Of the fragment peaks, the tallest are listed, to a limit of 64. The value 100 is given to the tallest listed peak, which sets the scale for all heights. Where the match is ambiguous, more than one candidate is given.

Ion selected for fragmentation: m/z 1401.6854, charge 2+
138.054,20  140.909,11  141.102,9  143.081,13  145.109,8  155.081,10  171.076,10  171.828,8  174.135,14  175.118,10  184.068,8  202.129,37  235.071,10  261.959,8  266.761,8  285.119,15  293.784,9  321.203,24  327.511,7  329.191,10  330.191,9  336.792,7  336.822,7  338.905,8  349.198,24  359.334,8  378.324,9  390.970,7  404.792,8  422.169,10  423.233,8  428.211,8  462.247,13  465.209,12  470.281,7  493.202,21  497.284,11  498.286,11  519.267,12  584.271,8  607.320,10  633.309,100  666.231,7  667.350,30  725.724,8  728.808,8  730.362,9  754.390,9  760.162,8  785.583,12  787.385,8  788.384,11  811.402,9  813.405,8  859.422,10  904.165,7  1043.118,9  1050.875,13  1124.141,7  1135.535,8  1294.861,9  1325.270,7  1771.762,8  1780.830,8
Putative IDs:
* (itraq4)-GFP(ox)GNPGAP(ox)GSPGPAGQQGAIGSP(ox)GPAGPR (very low)
* (itraq4)-GFP(ox)GNPGAPGSP(ox)GPAGQQGAIGSP(ox)GPAGPR (very low)
The doubt is over which residue is modified.
Measured neutral mass: 2801.356 Da
Fragment annotation for the first candidate: 175.118 [y1], 329.191 [y3], 497.284 [y5], 667.350 [y7], 754.390 [y8], 811.402 [y9], 202.129 [b1], 349.198 [b2], 462.247 [b3], 519.267 [b4], 633.309 [b5], 730.362 [b6], 787.385 [b7], 174.135 [a1], 321.203 [a2], 143.081 [internal-P(ox)G-CO], 155.081 [internal-PG], 171.076 [internal-P(ox)G], 285.119 [internal-P(ox)GN], 145.109 [cleaved tag]

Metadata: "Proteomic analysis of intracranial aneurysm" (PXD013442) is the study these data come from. Derived from Homo sapiens. Experimental condition: material: brain vessel tissue; groups in itraq mix: control and three intracranial aneurysm subgroups (pooled). Digestion protease: trypsin. Instrument used: LTQ Orbitrap. Fragmentation used: HCD.